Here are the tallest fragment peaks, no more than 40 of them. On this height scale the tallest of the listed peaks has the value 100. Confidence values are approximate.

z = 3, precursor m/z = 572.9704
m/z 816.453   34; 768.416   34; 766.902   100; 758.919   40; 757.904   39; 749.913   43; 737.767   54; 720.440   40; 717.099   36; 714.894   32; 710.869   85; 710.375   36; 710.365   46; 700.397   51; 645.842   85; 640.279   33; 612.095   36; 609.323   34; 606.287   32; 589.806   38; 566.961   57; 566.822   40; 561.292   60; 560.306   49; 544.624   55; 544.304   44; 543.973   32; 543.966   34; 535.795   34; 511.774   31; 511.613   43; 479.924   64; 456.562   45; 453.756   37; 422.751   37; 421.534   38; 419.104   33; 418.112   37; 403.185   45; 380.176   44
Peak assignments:
| m/z | ion |
|---|---|
| 645.84 | y11++ |
| 710.37 | y12++ |
| 766.90 | y13++ |
| 453.76 | b8++ |
| 700.40 | b12++ |
| 757.90 | b13++ |
| 511.77 | y9-H2O++ |
| 566.96 | parent-H2O+++ |
Rank 1: SPIELHTKDIKHDPS
ID confidence: very likely
Elemental formula: C75H121N21O25 | Error: +3.0 ppm | Explained intensity: 25% | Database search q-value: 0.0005 | Measured neutral mass: 1715.889 Da

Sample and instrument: Sample source (organism): Mus musculus. Recorded for this sample: material: liver; extract: endogenous peptide extract. Sample preparation did not include digestion with a protease. Measured on timsTOF HT.